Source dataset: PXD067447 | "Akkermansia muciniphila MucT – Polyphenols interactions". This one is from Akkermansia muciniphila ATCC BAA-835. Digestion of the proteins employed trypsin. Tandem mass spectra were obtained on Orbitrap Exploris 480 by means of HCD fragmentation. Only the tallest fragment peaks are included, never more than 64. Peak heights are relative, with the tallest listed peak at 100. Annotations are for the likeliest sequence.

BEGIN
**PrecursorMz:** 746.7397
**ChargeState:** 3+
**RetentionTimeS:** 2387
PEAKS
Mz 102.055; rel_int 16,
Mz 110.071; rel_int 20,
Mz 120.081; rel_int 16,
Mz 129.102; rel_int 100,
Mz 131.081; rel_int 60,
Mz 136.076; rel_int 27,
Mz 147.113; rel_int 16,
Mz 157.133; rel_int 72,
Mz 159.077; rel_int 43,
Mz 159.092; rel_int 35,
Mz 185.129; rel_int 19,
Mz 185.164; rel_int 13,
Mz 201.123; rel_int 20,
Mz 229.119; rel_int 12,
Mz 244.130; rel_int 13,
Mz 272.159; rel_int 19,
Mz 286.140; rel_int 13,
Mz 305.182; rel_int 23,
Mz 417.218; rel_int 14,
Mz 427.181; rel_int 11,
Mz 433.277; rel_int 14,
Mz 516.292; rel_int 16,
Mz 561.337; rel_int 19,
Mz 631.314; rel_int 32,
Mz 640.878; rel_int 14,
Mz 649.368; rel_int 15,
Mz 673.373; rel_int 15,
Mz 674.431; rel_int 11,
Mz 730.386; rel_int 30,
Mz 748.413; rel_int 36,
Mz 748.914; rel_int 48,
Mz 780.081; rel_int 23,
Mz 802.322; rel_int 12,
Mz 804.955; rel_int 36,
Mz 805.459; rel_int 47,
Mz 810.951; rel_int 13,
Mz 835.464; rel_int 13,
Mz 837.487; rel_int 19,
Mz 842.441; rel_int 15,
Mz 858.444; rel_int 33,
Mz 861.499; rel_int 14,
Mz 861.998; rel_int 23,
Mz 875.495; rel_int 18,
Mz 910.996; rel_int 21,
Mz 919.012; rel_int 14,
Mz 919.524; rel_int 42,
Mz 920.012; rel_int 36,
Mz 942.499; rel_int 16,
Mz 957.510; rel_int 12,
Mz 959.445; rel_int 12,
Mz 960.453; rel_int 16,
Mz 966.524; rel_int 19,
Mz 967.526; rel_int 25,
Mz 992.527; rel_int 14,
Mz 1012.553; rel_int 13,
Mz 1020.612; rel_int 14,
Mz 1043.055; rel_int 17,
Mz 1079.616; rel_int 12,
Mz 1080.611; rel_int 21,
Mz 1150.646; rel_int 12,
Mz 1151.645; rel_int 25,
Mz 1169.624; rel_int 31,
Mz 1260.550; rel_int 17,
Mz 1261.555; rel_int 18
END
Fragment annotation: 417.218 -> y3 +NQR, 516.292 -> y4 +V, 631.314 -> y5 +D, 730.386 -> y6 +V, 858.444 -> y7 +Q, 957.510 -> y8 +V, 185.164 -> a2, 102.055 -> immonium E
Top candidate: LVSIISELPEAEVQVDVNQR
Est. probability: 90%
Calculated mass: 2237.1903 Da
Precursor mass error: +3.1 ppm
Matched intensity: 11%
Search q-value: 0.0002
Probable co-eluting peptide: SALWKDEENADIITDKAIEYIQKSAK/4 at m/z 745.64, with 147.113 -> y1, 159.077 -> b2, 272.159 -> b3, 305.182 -> y3, 433.277 -> y4, 561.337 -> y5, 837.487 -> y7, 959.445 -> b8, 966.524 -> y8, 1079.616 -> y9, 1150.646 -> y10